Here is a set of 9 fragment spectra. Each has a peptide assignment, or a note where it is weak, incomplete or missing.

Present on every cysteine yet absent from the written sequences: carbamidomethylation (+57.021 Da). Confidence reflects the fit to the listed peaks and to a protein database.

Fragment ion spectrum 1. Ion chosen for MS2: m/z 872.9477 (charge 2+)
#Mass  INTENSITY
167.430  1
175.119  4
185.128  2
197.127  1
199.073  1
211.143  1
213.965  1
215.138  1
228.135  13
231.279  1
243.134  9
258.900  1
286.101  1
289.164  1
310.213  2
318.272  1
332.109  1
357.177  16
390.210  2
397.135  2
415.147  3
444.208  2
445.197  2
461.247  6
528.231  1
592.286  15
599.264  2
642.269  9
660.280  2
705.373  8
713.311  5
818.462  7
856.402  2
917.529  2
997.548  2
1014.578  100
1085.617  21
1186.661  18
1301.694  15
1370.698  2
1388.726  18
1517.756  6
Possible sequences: {"[Carbamyl]-ALESDTAPVLIMATNR": "85%"}
What each peak is: y(9) = 1014.578, y(10) = 1085.617, y(13) = 1388.726, y(11) = 1186.661, b(3) = 357.177, y(12) = 1301.694, y(5) = 592.286, b(2) = 228.135, b(6)-18 = 642.269, int LE = 243.134, y(6) = 705.373, y(7) = 818.462, y(14) = 1517.756, y(4) = 461.247, b(7)-18 = 713.311, y(1) = 175.119, b(4) = 444.208, y(13)-18 = 1370.698, b(6) = 660.280, y(8) = 917.529, int LESD = 445.197, y(3) = 390.210, int PVL = 310.213, y(9)-17 = 997.548, int LE-28 = 215.138, int ESD = 332.109, y(2) = 289.164, int PV = 197.127

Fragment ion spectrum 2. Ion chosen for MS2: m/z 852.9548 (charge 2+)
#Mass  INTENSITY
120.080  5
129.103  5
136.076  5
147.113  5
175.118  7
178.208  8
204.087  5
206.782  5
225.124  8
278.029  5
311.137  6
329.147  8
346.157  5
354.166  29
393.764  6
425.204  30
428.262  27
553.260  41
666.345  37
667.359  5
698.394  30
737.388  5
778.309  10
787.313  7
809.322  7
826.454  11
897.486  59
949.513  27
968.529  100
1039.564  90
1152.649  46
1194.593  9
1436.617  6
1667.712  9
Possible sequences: {"[Glu->pyro-Glu]-ELEAQLAAAQGNVGPVR": "75%"}
What each peak is: y(10) = 968.529, y(11) = 1039.564, y(9) = 897.486, y(12) = 1152.649, b(5) = 553.260, b(6) = 666.345, y(7) = 698.394, b(4) = 425.204, b(3) = 354.166, y(4) = 428.262, y(8) = 826.454, b(2) = 225.124, int EAQ = 329.147, y(1) = 175.118, int EAQ-18 = 311.137, b(7) = 737.388

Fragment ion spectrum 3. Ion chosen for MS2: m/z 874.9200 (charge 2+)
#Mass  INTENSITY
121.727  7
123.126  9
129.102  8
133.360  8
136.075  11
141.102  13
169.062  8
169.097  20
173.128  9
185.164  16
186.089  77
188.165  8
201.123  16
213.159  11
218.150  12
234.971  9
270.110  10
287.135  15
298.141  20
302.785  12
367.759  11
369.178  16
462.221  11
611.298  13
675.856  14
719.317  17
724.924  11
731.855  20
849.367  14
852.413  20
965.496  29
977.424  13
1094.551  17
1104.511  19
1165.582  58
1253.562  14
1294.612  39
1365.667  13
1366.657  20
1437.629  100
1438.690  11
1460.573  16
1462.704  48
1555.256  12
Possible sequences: {"GQTPAEAELNYLEN[Deamidated]AK": "95%"}
What each peak is: b(2) = 186.089, y(10) = 1165.582, y(13) = 1462.704, y(11) = 1294.612, y(8) = 965.496, y(13)^2 = 731.855, int PAE = 298.141, int PA = 169.097, y(7) = 852.413, y(9) = 1094.551, y(2)-17 = 201.123, int PAEA = 369.178, b(3) = 287.135, y(12) = 1365.667, int PA-28 = 141.102, y(2) = 218.150, imm Y = 136.075, y(4) = 462.221, b(3)-17 = 270.110, y(1)-18 = 129.102, b(2)-17 = 169.062

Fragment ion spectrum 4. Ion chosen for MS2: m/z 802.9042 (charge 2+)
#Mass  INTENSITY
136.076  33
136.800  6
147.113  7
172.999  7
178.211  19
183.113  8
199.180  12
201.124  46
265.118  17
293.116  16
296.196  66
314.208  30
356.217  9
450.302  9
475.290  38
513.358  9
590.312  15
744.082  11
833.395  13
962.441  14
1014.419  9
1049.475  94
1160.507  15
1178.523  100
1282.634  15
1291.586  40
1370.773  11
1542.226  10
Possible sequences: {"ISLLESENEN[Deamidated]SIQK": "95%"}
What each peak is: y(10) = 1178.523, y(9) = 1049.475, b(3)-18 = 296.196, b(2) = 201.124, y(11) = 1291.586, y(4) = 475.290, b(3) = 314.208, y(5) = 590.312, y(10)-18 = 1160.507, y(8) = 962.441, y(7) = 833.395, int LLE = 356.217, b(2)-18 = 183.113, y(1) = 147.113

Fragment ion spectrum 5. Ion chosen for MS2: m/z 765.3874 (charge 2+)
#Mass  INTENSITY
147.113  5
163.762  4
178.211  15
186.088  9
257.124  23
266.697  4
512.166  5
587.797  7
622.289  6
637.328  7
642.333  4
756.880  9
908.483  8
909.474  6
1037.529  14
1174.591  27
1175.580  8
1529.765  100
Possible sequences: {"ANAVHELAEQIGQK + a sodium ion in place of a proton (+21.982 Da) (site open)": "40%"}
What each peak is: precursor = 1529.765, y(10) = 1174.591, b(3) = 257.124, y(9) = 1037.529, b(2) = 186.088, precursor-17^2 = 756.880, y(8) = 908.483, y(10)^2 = 587.797, y(11)^2 = 637.328, b(6) = 622.289, y(1) = 147.113

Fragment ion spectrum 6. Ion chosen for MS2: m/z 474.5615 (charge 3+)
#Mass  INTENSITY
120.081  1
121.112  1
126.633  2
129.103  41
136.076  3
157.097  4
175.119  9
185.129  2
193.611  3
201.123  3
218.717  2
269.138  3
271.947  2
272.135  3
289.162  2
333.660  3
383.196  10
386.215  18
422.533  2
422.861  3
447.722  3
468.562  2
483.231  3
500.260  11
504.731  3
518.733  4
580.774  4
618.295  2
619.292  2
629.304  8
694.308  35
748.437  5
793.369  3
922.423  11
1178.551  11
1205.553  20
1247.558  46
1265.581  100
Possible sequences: {"GVSGLIEVENPNR plus a calcium ion in place of two protons (+37.947 Da), site not determined": "90%"}
What each peak is: y(11) = 1265.581, b(12) = 1247.558, a(2) = 129.103, b(7) = 694.308, y(3) = 386.215, y(4) = 500.260, b(9) = 922.423, y(10) = 1178.551, y(1) = 175.119, y(5) = 629.304, b(2) = 157.097, y(10)-18^2 = 580.774, y(2)-17 = 272.135, y(4)-17 = 483.231, y(8)^2 = 504.731, y(3)^2 = 193.611, y(11)^3 = 422.533, y(2) = 289.162, precursor-18^3 = 468.562

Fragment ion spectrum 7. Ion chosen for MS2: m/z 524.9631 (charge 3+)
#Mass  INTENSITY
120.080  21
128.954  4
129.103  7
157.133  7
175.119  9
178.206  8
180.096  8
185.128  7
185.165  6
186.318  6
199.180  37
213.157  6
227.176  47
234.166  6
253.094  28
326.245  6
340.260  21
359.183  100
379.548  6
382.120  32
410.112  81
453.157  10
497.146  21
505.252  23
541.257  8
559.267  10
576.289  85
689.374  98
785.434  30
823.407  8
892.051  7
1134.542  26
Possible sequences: {"ILLVSSDGVLAQW[Oxidation]R": "75%"}
What each peak is: y(2)-18 = 359.183, y(5) = 689.374, y(4) = 576.289, b(2) = 227.176, a(2) = 199.180, b(8) = 785.434, y(10) = 1134.542, y(3) = 505.252, b(3) = 340.260, y(4)-17 = 559.267, y(1) = 175.119, int LA = 185.128, int LA-28 = 157.133, int LLV = 326.245

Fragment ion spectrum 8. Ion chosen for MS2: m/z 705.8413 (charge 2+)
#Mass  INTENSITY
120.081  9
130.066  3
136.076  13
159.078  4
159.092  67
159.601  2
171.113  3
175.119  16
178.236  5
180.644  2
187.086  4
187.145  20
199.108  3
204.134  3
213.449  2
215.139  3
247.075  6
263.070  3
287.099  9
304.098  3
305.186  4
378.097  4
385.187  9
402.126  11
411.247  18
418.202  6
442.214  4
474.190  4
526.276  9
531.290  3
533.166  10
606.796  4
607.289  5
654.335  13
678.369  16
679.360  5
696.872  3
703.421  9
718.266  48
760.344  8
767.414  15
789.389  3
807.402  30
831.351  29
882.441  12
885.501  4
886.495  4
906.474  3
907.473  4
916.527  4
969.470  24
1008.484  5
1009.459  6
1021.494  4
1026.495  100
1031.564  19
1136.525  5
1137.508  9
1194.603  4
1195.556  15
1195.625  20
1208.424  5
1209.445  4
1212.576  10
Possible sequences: {"[Formyl]-GIWGSDLQDHVR": "85%"}
What each peak is: y(9) = 1026.495, imm W = 159.092, y(8) = 969.470, y(3) = 411.247, y(1) = 175.119, y(10)-17 = 1195.556, y(6) = 767.414, y(5) = 654.335, y(7) = 882.441, y(10) = 1212.576, b(10) = 1137.508, b(3) = 385.187, y(4) = 526.276, y(9)-17 = 1009.459, y(9)-18 = 1008.484, b(4) = 442.214, y(10)^2 = 606.796, a(2) = 171.113, b(2) = 199.108

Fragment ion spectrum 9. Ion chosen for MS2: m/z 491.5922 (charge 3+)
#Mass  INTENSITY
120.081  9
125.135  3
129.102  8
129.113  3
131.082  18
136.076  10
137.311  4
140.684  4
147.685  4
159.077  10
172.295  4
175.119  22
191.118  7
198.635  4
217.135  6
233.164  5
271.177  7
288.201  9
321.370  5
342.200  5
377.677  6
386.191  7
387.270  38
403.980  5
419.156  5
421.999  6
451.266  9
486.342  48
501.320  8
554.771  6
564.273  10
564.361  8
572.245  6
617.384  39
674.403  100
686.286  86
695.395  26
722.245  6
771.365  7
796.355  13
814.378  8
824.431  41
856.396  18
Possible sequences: {"DGQRN[Deamidated]NIGMVVIR": "85%", "DGQRNN[Deamidated]IGMVVIR": "10%", "DGQ[Deamidated]RNNIGMVVIR": "5%"}
What each peak is (top candidate): y(6) = 674.403, b(6) = 686.286, y(4) = 486.342, y(5) = 617.384, y(3) = 387.270, y(1) = 175.119, b(8) = 856.396, y(8)^2 = 451.266, y(2) = 288.201, y(2)-17 = 271.177, b(5) = 572.245, imm R = 129.113

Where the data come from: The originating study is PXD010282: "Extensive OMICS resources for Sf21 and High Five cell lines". Species in the dataset: Spodoptera frugiperda and Trichoplusia ni. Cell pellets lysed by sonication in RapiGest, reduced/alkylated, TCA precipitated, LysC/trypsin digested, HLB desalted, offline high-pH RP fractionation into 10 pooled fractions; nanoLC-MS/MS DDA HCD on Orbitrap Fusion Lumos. Digest: trypsin. Fragments with a clear isotope pattern were recalculated as singly charged ions.